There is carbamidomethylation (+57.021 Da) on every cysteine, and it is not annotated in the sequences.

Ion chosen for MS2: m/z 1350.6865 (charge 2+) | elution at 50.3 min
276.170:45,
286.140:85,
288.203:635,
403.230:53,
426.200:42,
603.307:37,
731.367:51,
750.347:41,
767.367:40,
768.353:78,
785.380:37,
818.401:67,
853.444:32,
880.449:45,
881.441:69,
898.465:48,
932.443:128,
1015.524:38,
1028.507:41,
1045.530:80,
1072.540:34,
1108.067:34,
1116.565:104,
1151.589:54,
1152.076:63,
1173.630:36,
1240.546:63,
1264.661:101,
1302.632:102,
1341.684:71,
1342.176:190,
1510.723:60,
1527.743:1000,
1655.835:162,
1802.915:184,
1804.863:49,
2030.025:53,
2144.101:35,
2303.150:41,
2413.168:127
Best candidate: GDLLSANGGIFKPQGEAINSGAAEDIR
Chance of being right: 0.99
Modifications: none
Elemental formula: C115H186N34O41
Source protein: Malate dehydrogenase (mdh, Q0RE66)
Precursor neutral mass: 2699.358 Da
Residues the ladder does not order: G1-D2, P13-Q14, G15-E16, G21-A22, A23-E24, I26-R27
Peak labels:
276.170:45 internal FK,
286.140:85 b3,
288.203:635 y2,
403.230:53 y3,
426.200:42 none,
603.307:37 y5,
731.367:51 y7,
750.347:41 none,
767.367:40 b9-H2O,
768.353:78 b9-NH3,
785.380:37 b9,
818.401:67 y8,
853.444:32 none,
880.449:45 b10-H2O,
881.441:69 b10-NH3,
898.465:48 b10,
932.443:128 y9,
1015.524:38 y20²⁺,
1028.507:41 b11-NH3,
1045.530:80 b11,
1072.540:34 y21²⁺,
1108.067:34 y22²⁺,
1116.565:104 y11,
1151.589:54 y23²⁺,
1152.076:63 none,
1173.630:36 b12,
1240.546:63 none,
1264.661:101 y25²⁺,
1302.632:102 y13,
1341.684:71 precursor-H2O²⁺,
1342.176:190 precursor-NH3²⁺,
1510.723:60 y15-NH3,
1527.743:1000 y15,
1655.835:162 b17,
1802.915:184 y17,
1804.863:49 none,
2030.025:53 y20,
2144.101:35 y21,
2303.150:41 none,
2413.168:127 b25

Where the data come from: Derived from Frankia alni ACN14a. Sample details: strain: ACN14a. Protein cleavage by trypsin. Mass spectrometer: Q Exactive.